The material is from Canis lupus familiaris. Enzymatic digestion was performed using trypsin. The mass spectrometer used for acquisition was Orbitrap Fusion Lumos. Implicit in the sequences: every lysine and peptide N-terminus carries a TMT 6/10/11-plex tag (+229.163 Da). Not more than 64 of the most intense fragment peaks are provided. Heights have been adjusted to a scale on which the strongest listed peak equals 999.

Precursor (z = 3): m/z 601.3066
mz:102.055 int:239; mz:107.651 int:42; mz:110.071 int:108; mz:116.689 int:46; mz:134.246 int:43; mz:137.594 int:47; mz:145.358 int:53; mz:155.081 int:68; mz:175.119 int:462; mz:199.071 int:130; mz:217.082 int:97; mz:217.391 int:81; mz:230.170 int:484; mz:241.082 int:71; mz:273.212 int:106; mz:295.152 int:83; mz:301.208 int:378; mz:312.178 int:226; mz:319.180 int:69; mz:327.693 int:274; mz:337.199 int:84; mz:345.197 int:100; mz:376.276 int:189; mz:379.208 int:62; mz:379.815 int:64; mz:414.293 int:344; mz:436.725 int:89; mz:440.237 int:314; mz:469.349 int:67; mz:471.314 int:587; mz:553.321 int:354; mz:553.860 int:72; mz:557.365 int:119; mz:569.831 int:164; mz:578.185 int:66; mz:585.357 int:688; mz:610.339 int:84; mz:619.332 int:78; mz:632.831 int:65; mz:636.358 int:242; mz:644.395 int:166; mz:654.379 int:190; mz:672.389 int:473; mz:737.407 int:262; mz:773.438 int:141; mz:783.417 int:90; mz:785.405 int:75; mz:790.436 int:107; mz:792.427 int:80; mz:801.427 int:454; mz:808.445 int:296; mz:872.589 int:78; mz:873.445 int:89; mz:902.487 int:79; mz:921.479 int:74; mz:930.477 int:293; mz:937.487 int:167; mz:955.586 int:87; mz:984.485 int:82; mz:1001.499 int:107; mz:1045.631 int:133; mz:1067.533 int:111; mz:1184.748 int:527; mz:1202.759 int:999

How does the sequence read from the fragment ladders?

From precursor m/z 601.3066 and charge 3+, the neutral mass comes to 1800.898 Da.

y ladder, read from the C-terminal end, beginning with water plus a proton (19.018):
y1 175.119: +156.101 = R
y2 312.178: +137.059 = H
y3 440.237: +128.059 = Q
y4 553.321: +113.084 = L/I
End of the y ladder to MH+: 1248.58 = an unassigned stretch

b-ion ladder, read starting at the N-terminus, from a single proton (1.007):
b1 301.208: +300.201 = A with the terminal +229.16
b2 414.293: +113.085 = L/I
b3 471.314: +57.021 = G
b4 585.357: +114.043 = N
b5 672.389: +87.032 = S
b6 801.427: +129.038 = E
b7 930.477: +129.050 = E

Joining the ladders at b 930.477 and y 553.321: 319.11 = an unassigned stretch

The steps fix ALGNSEE[319.11 Da]LQHR, where a mass stands for residues that they leave open. L is written for L/I.

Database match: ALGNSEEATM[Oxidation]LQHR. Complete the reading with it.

The gap of 319.11 is ATM[Oxidation], calculated 319.120.
The peptide's calculated mass is 1800.899 Da.

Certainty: confident
Annotated peaks:
m/z 102.055: imm E
m/z 110.071: imm H
m/z 175.119: y1
m/z 199.071: int SE-H2O
m/z 217.082: int SE
m/z 230.170: tag ion
m/z 273.212: a1
m/z 295.152: y2-NH3
m/z 301.208: b1
m/z 312.178: y2
m/z 379.208: int LQH
m/z 414.293: b2
m/z 436.725: y7^2
m/z 440.237: y3
m/z 471.314: b3
m/z 553.321: y4
m/z 557.365: a4
m/z 585.357: b4
m/z 636.358: y5-CH4SO
m/z 644.395: a5
m/z 654.379: b5-H2O
m/z 672.389: b5
m/z 737.407: y6-CH4SO
m/z 773.438: a6
m/z 783.417: b6-H2O
m/z 801.427: b6
m/z 808.445: y7-CH4SO
m/z 930.477: b7
m/z 937.487: y8-CH4SO
m/z 984.485: b8-NH3